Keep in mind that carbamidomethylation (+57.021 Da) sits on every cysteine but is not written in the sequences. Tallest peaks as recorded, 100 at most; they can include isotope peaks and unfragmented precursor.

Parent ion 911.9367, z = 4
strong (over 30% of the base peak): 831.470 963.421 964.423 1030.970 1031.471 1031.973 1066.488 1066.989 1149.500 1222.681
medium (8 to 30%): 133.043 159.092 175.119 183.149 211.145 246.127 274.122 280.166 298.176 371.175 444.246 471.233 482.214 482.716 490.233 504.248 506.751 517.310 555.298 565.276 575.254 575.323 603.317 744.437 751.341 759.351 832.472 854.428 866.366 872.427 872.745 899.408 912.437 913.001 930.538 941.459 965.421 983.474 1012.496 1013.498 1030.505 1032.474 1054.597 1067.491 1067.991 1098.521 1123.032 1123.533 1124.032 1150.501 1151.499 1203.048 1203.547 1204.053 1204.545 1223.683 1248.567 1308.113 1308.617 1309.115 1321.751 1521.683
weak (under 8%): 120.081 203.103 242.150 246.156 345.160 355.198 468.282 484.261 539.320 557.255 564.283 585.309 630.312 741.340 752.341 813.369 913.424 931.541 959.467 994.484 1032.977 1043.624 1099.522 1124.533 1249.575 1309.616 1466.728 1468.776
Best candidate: TTIQGEEISAPICIAPTGFHCLVWPDGEMSTAR
Probability: 99%
Calculated monoisotopic mass: 3643.7109 Da
Precursor mass error: +1.9 ppm
Bonds covered: 19 of 32
Protein match: 2-Hydroxyacid oxidase 2 (HAO2, Q9NYQ3)
Species: Homo sapiens
Stretches of unproven order: I3-Q4, G5-E6, I8-S9, P11-I12, P16-H20, C21-L22, G27-E28, M29-T31
Marked peaks:
y9+: 963.42
y18++ M+1: 1031.47
y18++: 1030.97
y18++ M+2: 1031.97
y19++ M+1: 1066.99
y9+ M+1: 964.42
y19++: 1066.49
y10+: 1149.50
y9++: 482.21
y7+: 751.34
immonium W: 159.09
b10-H2O+: 1012.50
y19++ M+2: 1067.49
y18++ M+3: 1032.47
PIC internal: 371.18
y21++ M+1: 1203.55
y21++: 1203.05
PI-CO internal: 183.15
y10+ M+1: 1150.50
y21++ M+2: 1204.05
y20++ M+1: 1123.53
y20++: 1123.03
b10+: 1030.51
y20++ M+2: 1124.03
PI internal: 211.15
y9+ M+2: 965.42
y8+: 866.37
y23++ M+1: 1308.62
b10-H2O+ M+1: 1013.50
b7+: 759.35
y9++ M+1: 482.72
b9-H2O+: 941.46
y10++: 575.25
y19++ M+3: 1067.99
immonium C(cam): 133.04
y23++ M+2: 1309.12
y1+: 175.12
IC-CO internal: 246.13
b3-H2O+: 298.18
y11+: 1248.57
PICIA internal: 555.30
y23++: 1308.11
IC internal: 274.12
y21++ M+3: 1204.55
y5+: 565.28
b8-H2O+: 854.43
y10+ M+2: 1151.50
y13+: 1521.68
b4+: 444.25
immonium F: 120.08
y23++ M+3: 1309.62
b7-H2O+: 741.34
y20++ M+3: 1124.53
CIA internal: 345.16
y7+ M+1: 752.34
b2+: 203.10
b6+: 630.31
y2+: 246.16
IQ internal: 242.15
y11+ M+1: 1249.58
PICI internal: 484.26
b9+: 959.47

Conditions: Origin (species): Homo sapiens. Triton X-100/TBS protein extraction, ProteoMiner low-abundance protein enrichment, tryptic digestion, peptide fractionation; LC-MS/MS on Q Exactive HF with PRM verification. Sample details: material: kidney tissue; method: LC-MS/MS, Q Exactive HF. Proteolysis: trypsin. Acquired with HCD fragmentation.